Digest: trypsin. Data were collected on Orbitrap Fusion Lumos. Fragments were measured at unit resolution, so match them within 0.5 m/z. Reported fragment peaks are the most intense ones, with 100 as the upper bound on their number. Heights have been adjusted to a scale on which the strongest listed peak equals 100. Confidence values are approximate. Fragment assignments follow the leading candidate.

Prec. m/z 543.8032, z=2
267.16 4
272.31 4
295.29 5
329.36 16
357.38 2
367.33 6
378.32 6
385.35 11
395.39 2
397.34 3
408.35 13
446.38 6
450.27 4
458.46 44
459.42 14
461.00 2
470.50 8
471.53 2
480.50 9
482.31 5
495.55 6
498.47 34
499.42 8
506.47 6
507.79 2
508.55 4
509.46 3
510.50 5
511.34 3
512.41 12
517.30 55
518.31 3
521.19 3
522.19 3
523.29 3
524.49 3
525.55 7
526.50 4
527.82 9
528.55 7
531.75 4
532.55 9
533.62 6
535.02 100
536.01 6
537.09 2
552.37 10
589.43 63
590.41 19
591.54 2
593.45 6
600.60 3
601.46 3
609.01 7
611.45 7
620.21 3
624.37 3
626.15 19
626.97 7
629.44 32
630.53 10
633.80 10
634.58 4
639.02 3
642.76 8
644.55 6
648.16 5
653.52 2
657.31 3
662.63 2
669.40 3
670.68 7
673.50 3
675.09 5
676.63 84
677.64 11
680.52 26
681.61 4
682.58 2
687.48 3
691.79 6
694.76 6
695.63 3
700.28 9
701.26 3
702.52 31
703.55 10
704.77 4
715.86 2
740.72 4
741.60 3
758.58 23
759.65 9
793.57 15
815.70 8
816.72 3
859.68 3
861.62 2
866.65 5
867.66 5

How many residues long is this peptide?
10 amino acid residues.

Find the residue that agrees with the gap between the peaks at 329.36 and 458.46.
The distance between the peaks is 129.10, which fits the residue mass of glutamate (E), 129.04.

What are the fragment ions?
y3: 329.36
y4: 458.46
y5: 589.43
y6: 702.52
y7^2: 408.35
b3: 272.31
b4: 385.35
b5: 498.47
b6: 629.44
b7: 758.58
b4-H2O: 367.33
b5-H2O: 480.50
b6-H2O: 611.45
a4: 357.38
parent-H2O^2: 535.02
y4 13C: 459.42
b5 13C: 499.42
y5 13C: 590.41
b6 13C: 630.53
y6 13C: 703.55
b7 13C: 759.65

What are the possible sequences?
GLTLIMEPGR, almost certain, 98%

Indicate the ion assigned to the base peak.
The ion parent-H2O^2 accounts for m/z 535.02: the whole peptide after loss of water.

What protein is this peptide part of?
diaminopimelate decarboxylase (SELMODRAFT_182543, D8STL6), residues 351 to 360.

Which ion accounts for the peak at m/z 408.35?
Peak at m/z 408.35, assigned y7^2: the last 7 residues (LIMEPGR), charge 2+.

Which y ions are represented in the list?
y3, y4, y5, y6 and y7.